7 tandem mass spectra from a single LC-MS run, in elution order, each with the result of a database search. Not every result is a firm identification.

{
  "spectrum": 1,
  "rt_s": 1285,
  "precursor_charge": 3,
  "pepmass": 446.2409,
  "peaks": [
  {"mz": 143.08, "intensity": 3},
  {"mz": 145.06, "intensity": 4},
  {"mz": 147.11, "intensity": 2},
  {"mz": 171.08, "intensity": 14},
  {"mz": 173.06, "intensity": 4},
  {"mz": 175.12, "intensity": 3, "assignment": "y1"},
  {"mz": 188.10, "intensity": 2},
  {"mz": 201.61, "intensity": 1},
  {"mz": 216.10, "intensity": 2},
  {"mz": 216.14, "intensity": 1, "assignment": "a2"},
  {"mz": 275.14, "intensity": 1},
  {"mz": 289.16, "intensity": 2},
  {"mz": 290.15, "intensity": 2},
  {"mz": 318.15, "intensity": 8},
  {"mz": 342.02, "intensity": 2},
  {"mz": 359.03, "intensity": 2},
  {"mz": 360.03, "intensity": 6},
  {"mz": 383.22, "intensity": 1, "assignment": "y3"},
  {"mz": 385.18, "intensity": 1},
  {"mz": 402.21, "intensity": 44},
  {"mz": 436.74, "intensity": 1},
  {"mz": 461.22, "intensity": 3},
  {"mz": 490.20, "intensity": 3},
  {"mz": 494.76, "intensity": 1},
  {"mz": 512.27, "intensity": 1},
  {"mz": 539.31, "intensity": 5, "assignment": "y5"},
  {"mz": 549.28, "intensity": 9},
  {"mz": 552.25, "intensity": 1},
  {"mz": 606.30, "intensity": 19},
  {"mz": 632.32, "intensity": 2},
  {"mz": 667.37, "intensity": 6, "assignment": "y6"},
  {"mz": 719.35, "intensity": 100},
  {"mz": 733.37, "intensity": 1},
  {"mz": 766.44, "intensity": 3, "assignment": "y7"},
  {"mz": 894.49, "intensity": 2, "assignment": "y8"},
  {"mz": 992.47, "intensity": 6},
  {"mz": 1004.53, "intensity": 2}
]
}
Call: (+57.02)-VSAQQVQGVHAR (very low)

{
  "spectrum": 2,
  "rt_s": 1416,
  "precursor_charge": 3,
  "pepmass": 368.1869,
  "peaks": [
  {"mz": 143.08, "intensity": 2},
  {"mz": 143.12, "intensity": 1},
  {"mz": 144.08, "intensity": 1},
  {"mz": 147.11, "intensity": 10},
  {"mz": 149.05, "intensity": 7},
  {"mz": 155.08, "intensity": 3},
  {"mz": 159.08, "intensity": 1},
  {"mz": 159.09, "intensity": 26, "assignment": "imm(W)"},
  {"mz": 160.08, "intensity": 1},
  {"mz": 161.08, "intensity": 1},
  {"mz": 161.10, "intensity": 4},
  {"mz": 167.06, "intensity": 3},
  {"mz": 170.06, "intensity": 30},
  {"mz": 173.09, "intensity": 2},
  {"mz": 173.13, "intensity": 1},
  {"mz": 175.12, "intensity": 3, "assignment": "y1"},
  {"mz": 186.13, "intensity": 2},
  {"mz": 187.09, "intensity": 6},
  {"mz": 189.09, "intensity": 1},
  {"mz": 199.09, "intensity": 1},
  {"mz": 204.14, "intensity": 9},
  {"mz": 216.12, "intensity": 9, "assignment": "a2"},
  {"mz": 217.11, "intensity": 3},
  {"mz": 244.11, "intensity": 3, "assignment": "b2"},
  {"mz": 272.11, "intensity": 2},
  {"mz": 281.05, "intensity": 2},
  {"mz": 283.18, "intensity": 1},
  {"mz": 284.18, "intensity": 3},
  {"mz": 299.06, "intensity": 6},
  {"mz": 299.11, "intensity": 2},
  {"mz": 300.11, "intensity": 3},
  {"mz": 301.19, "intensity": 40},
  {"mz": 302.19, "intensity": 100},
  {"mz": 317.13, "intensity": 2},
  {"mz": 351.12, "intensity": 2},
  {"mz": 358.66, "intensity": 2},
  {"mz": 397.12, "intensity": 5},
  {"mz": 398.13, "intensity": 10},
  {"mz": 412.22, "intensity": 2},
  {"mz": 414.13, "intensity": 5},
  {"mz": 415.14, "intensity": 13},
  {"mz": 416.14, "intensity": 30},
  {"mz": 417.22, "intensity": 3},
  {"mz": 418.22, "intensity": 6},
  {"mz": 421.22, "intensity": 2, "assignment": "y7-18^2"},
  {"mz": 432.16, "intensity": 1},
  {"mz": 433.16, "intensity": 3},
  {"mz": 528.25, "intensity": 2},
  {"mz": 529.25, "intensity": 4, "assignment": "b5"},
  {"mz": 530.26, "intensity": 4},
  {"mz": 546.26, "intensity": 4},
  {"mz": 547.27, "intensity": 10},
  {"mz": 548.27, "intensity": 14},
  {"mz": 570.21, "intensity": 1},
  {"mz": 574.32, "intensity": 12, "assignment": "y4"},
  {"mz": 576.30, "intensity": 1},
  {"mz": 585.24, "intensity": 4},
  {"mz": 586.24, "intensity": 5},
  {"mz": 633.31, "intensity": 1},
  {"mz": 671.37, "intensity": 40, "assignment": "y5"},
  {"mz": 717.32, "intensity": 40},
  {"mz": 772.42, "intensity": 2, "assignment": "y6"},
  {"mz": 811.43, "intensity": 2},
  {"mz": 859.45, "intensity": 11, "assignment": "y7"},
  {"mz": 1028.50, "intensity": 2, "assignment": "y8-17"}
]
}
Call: GWSTPPK(+14.02)C(+57.02)R (fairly high)

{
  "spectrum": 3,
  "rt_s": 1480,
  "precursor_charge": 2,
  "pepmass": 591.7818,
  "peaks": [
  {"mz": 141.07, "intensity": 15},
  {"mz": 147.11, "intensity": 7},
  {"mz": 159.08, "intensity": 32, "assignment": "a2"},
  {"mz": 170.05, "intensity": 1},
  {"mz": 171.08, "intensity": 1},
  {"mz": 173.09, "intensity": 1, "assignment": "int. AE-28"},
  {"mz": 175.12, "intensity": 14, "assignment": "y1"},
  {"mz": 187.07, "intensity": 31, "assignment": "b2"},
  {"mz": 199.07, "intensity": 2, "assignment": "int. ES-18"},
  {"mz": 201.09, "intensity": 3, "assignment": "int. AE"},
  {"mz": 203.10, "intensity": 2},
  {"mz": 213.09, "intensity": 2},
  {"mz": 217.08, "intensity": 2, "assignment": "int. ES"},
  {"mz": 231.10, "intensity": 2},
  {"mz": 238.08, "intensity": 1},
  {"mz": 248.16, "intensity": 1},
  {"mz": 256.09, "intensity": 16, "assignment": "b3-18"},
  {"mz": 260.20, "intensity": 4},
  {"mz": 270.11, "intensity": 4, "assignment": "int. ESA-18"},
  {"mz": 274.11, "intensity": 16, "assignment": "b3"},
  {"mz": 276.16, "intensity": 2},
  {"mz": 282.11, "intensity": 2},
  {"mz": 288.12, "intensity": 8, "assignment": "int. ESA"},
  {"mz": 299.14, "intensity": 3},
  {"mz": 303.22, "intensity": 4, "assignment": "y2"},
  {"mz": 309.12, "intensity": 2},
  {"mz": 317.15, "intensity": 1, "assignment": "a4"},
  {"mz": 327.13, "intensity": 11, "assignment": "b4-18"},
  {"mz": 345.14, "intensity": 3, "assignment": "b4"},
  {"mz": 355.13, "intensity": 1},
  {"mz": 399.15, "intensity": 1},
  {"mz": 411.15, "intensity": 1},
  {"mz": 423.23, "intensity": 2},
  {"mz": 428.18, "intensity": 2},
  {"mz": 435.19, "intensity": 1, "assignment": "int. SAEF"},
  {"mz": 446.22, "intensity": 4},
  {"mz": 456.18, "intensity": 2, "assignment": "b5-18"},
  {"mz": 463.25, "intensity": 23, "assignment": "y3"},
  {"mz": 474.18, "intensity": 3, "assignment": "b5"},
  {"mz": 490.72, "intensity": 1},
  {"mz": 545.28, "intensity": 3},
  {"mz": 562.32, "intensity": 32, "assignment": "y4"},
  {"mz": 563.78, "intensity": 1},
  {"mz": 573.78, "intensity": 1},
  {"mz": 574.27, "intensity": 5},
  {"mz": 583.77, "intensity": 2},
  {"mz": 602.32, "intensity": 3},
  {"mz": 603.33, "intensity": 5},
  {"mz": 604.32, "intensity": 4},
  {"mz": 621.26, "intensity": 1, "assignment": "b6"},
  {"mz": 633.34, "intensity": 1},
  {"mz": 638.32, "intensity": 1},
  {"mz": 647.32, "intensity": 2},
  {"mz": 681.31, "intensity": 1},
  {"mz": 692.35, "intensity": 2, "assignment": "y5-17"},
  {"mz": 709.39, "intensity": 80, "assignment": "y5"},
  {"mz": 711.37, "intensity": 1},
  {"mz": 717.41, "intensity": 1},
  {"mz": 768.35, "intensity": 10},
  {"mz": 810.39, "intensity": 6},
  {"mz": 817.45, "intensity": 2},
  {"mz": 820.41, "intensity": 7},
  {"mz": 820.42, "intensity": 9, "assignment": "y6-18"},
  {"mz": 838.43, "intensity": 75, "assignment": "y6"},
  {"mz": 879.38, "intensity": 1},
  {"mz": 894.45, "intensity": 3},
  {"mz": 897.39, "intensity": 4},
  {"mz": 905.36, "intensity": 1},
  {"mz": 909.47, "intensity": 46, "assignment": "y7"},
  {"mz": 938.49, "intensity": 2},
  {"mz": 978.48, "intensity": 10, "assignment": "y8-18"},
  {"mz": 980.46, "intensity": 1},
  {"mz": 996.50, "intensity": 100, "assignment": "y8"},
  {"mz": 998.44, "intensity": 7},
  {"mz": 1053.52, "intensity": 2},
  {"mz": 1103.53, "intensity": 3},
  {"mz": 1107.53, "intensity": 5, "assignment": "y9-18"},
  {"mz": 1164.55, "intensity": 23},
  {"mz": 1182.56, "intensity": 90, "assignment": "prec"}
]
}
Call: GESAEFVC(+57.02)KR (high)
Protein match: Complement factor H-related protein 1 (CFHR1, Q03591) | Cleavage: one end was not made by the enzyme

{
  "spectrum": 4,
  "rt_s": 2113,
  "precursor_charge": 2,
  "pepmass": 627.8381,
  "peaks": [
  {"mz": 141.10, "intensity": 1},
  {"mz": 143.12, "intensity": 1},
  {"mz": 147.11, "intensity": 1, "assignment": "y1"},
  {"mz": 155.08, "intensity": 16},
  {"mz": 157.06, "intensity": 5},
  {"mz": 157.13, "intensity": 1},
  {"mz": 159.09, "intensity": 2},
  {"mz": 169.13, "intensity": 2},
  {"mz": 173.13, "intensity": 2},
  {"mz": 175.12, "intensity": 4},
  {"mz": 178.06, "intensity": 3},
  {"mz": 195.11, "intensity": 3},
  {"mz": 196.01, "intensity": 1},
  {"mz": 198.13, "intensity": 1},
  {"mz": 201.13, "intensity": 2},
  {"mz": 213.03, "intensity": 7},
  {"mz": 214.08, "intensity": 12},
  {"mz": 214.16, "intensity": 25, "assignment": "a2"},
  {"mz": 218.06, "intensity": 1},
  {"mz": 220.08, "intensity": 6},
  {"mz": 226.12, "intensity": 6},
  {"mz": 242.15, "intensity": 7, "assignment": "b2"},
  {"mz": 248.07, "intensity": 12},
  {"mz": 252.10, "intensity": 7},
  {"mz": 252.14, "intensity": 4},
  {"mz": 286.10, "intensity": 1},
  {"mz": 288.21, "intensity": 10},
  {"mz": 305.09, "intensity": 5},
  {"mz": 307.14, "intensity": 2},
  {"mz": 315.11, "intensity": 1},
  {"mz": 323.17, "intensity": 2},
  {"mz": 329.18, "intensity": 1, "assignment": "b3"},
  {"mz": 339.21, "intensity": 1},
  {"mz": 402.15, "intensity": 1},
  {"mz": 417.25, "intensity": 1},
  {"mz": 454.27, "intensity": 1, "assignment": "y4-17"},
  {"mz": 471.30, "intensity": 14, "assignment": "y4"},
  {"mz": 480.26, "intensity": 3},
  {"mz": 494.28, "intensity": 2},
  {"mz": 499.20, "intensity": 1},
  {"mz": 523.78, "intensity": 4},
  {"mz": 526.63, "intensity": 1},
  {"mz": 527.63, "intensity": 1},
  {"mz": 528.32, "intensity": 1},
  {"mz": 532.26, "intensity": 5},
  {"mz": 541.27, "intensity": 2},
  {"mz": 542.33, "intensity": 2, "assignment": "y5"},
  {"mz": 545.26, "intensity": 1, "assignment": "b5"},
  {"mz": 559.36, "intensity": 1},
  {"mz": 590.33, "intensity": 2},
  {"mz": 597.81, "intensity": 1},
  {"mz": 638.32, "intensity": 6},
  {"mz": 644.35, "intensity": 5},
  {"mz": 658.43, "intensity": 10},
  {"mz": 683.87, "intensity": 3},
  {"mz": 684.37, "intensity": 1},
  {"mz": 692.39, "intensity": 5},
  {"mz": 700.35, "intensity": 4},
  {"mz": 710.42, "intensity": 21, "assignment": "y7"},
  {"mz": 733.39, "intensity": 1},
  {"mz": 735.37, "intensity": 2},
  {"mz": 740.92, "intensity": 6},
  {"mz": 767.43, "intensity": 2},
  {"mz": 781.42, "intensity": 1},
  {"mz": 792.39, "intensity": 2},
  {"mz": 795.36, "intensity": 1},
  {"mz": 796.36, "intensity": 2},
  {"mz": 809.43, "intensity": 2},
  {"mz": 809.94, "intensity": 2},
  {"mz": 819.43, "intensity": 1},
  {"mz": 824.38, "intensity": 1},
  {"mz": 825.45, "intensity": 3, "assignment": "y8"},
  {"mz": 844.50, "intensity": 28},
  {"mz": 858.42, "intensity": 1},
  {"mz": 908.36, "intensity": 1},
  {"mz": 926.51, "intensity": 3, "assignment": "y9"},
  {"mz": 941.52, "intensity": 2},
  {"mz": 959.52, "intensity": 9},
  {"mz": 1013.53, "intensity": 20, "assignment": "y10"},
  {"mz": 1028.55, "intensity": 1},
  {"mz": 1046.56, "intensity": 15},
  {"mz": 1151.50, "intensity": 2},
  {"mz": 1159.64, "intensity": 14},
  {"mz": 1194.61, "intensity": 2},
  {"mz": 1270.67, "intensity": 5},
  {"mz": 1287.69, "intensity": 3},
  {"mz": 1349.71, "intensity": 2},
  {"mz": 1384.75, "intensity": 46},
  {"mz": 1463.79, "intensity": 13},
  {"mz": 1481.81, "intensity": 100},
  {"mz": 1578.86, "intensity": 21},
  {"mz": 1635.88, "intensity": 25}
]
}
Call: (+57.02)-ALSTDPAAPNLK (medium)

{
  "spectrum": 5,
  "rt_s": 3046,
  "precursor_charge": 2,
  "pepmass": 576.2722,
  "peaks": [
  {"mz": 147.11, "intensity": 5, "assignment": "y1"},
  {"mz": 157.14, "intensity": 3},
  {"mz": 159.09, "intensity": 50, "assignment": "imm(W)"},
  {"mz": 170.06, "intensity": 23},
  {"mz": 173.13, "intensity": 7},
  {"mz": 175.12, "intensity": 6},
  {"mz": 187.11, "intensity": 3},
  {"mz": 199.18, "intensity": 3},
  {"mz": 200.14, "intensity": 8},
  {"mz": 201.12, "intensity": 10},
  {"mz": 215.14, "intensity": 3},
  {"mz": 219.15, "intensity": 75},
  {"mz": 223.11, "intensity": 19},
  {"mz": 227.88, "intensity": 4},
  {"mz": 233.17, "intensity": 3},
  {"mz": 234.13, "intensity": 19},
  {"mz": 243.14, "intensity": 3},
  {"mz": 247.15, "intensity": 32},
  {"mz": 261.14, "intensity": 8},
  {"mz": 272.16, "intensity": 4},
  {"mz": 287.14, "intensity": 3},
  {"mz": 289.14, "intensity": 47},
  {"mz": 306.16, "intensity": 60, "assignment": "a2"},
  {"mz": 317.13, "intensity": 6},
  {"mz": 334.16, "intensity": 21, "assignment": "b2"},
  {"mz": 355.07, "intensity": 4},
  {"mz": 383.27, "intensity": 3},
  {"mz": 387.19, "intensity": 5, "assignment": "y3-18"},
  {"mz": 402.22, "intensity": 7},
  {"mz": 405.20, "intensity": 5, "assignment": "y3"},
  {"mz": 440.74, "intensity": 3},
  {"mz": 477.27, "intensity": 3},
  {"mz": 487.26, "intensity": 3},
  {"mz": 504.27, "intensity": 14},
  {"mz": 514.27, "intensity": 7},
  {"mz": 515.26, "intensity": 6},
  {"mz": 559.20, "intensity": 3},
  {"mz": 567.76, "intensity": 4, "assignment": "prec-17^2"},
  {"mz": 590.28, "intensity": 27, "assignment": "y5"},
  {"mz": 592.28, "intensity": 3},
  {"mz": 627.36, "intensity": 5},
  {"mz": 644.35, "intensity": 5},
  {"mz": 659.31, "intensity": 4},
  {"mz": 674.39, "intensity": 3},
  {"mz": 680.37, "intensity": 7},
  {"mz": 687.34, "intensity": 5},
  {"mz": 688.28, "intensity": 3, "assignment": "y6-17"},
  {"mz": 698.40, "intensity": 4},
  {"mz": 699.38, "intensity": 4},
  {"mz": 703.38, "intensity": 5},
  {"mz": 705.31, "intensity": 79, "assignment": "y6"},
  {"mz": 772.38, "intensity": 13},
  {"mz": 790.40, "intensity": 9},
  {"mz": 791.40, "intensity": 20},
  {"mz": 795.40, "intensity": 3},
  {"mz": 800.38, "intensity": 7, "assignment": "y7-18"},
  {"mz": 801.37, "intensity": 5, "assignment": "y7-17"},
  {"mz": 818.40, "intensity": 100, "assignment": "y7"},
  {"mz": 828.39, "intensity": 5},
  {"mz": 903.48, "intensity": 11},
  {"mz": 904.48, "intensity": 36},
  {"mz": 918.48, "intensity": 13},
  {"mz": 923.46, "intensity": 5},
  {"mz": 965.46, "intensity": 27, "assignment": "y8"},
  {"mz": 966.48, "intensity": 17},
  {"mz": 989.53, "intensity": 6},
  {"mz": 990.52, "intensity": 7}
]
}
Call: WFLN(+0.98)GQEEK (high)
Protein match: HLA class II histocompatibility antigen, DRB1 beta chain (HLA-DRB1, P01911)

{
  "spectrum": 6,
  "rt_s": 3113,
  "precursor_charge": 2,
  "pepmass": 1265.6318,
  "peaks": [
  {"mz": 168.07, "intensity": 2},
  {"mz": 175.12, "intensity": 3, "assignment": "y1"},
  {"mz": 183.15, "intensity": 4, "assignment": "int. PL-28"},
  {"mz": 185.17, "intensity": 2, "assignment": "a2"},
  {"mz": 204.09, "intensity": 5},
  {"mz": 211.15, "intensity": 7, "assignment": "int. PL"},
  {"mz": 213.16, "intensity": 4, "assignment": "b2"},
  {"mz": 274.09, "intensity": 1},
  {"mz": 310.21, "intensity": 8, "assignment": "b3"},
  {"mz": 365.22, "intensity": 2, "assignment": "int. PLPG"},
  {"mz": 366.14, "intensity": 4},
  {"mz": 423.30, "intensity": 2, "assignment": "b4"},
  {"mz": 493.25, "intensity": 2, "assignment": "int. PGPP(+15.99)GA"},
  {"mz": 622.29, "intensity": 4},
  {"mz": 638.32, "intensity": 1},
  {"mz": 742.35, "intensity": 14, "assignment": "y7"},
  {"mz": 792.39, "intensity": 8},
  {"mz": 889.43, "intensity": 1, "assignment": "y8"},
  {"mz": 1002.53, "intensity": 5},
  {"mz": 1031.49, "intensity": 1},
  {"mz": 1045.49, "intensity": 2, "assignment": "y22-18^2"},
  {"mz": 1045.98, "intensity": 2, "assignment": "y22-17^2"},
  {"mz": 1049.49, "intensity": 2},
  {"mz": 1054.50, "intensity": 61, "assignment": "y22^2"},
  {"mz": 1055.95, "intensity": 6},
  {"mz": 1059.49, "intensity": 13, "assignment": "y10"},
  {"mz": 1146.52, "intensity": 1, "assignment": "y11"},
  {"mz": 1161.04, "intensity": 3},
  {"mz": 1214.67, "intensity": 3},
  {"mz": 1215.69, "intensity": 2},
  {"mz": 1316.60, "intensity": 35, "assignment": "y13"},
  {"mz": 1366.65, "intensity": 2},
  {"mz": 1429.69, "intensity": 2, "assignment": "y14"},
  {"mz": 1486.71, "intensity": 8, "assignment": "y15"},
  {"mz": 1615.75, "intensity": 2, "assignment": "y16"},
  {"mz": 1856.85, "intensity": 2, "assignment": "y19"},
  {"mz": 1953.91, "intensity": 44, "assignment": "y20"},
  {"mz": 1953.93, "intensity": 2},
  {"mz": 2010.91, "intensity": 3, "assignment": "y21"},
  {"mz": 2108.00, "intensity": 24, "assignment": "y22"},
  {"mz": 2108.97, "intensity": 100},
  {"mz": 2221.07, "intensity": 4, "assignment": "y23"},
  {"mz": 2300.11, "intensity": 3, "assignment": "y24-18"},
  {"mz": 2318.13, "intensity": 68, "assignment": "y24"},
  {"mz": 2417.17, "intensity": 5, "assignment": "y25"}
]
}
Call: IVPLPGPP(+15.99)GAEGLP(+15.99)GSP(+15.99)GFP(+15.99)GPQGDR (medium)

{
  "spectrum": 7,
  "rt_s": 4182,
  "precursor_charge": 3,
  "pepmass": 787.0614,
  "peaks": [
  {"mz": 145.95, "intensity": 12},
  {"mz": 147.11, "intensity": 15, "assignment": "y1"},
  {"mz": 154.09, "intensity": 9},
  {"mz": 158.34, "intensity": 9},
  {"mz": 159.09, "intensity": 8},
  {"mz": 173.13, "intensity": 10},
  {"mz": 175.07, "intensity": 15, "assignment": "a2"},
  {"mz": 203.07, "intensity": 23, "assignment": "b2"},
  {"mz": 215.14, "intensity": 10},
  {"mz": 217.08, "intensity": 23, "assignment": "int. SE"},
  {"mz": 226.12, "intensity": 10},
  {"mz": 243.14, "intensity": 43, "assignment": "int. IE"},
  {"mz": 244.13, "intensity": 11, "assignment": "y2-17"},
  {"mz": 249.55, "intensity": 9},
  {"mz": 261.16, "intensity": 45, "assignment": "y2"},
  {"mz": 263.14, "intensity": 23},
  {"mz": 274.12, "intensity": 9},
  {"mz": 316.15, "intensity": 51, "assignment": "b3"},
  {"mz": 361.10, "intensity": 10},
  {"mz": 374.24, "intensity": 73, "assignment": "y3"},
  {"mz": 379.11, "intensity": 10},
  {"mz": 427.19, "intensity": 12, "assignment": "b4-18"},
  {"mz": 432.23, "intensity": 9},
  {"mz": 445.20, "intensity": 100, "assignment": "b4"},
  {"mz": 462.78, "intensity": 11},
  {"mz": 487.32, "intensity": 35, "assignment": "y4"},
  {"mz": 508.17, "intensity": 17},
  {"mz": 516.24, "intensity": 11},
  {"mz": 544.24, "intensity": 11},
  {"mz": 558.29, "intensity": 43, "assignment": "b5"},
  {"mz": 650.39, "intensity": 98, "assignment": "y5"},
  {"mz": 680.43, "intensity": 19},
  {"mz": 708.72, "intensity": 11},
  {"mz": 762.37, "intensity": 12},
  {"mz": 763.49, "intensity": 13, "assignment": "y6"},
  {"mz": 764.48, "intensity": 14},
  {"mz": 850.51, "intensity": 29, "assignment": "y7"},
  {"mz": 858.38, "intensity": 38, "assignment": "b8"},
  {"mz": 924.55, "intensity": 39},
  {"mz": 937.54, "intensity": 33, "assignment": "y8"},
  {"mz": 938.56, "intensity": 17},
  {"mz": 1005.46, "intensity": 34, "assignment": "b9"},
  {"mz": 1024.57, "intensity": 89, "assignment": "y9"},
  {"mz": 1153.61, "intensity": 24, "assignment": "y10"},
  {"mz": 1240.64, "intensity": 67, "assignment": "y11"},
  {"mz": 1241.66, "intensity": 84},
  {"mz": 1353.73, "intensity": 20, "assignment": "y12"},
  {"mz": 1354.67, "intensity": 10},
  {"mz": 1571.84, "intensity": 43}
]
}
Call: SDIEIENGFISESSSIYILNK via the M+1 peak (high)

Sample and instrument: The sample was prepared from Homo sapiens. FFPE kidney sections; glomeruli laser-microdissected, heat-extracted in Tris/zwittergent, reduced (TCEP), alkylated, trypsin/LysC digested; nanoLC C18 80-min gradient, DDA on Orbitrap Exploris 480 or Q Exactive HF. The sample: material: laser-microdissected glomeruli (FFPE kidney biopsy); clinical group: C3 glomerulonephritis. Protein digestion was performed with trypsin.